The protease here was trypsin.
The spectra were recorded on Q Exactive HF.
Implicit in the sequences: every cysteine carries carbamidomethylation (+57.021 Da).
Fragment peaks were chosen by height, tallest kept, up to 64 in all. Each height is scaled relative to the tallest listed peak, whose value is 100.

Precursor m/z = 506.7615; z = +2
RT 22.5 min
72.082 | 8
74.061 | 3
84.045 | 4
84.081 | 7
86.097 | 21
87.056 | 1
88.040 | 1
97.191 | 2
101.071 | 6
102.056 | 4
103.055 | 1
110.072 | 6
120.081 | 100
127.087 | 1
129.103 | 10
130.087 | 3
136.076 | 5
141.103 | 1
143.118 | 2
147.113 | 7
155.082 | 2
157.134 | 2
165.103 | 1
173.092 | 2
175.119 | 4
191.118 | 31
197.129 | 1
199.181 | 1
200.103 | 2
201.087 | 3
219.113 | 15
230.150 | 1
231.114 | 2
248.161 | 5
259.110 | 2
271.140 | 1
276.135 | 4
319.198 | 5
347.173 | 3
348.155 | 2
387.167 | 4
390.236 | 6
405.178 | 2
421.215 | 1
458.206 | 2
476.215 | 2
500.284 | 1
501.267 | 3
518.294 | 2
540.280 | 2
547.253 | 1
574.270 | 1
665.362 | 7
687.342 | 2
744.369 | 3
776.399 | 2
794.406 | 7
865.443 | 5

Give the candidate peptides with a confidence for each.
FAEFQAATK, secure, 99%

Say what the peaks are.
immonium T = 74.061; immonium E-H2O = 84.045; immonium K-NH3 = 84.081; immonium Q = 101.071; immonium E = 102.056; immonium F = 120.081; y1-H2O+ = 129.103; y1-NH3+ = 130.087; y1+ = 147.113; internal-AT-H2O = 155.082; internal-AT = 173.092; a2+ = 191.118; internal-QA = 200.103; internal-AE = 201.087; b2+ = 219.113; y2-H2O+ = 230.150; y2+ = 248.161; internal-QAA = 271.140; internal-FQ = 276.135; y3+ = 319.198; internal-FQA = 347.173; b3+ = 348.155; internal-EFQ-H2O = 387.167; y4+ = 390.236; internal-EFQ = 405.178; internal-AEFQ = 476.215; y5-H2O+ = 500.284; y5-NH3+ = 501.267; y5+ = 518.294; y6+ = 665.362; y7-H2O+ = 776.399; y7+ = 794.406; y8+ = 865.443